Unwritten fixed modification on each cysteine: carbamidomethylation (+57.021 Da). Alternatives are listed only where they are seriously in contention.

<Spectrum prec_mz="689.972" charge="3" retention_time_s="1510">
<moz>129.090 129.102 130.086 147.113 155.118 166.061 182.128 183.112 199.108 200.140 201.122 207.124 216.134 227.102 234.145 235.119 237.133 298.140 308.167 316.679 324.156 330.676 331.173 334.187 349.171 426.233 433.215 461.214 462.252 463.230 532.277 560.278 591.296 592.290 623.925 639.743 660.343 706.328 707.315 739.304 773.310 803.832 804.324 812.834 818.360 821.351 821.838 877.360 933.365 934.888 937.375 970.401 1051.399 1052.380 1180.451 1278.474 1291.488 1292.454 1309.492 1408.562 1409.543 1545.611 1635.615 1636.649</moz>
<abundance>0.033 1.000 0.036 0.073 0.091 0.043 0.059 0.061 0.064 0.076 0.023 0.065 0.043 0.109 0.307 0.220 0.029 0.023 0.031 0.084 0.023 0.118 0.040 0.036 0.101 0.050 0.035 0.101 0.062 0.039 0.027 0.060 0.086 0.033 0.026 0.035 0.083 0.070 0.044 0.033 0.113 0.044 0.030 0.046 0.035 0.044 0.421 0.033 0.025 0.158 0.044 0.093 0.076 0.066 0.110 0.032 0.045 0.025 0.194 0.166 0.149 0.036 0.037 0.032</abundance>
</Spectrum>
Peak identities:
ion	m/z
y1-H2O	129.102
y14^2	821.838
y2	234.145
int(PH)	235.119
y11	1309.492
y12	1408.562
y16^2	934.888
b6^2	330.676
y13^2	773.310
y10	1180.451
int(PE)	227.102
y3	349.171
int(PEPH)	461.214
y17^2	970.401
y5	591.296
b6	660.343
b2	200.140
y9	1051.399
y1	147.113
y6	706.328
int(PH-CO)	207.124
int(PE-CO)	199.108
y4	462.252
b2-NH3	183.112
int(PEPHV)	560.278
b2-H2O	182.128
b4	426.233
y14-H2O^2	812.834
y11-H2O	1291.488
b14^2	803.832
y7	821.351
y2-H2O	216.134
int(EPHV)	463.230
y1-NH3	130.086
y13	1545.611
int(PHV)	334.187
b13^2	739.304
y15-H2O^2	877.360
y7-NH3	804.324
int(HV)	237.133
y11-NH3	1292.454
int(APE)	298.140
int(PEP)	324.156
Rank 1: KAPEPHVEEDDDDELDSK, 0.99
Modifications: none | Calculated mass: 2066.8916 Da | Share of listed intensity explained: 83% | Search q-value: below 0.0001 | Source protein: Rho GDP-dissociation inhibitor 2 (ARHGDIB, P52566) | Residues: 4-21 | Protein's organism: Homo sapiens | Residues the ladder does not order: P3-E4

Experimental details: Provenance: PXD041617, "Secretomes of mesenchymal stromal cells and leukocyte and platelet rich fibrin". The origin of the sample is Homo sapiens. The sample: material: L-PRF conditioned medium; extract: conditioned medium, 3 kDa ultrafiltration. Proteolysis: trypsin. Data were collected with HCD fragmentation on LTQ Orbitrap Elite.